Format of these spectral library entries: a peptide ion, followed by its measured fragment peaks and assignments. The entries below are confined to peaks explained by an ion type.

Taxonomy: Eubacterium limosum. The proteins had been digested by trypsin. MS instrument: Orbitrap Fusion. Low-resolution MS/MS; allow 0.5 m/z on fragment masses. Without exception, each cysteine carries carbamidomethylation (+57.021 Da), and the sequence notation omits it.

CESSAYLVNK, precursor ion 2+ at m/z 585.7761
290.05;202 <b(2)>
473.37;164 <y(4)>
576.55;999 <p-H2O++>
636.32;111 <y(5)>
707.52;244 <y(6)>
881.54;278 <y(8)>
882.59;189 <y(8) isotope>
910.56;112 <b(8)>
Estimated confidence: confident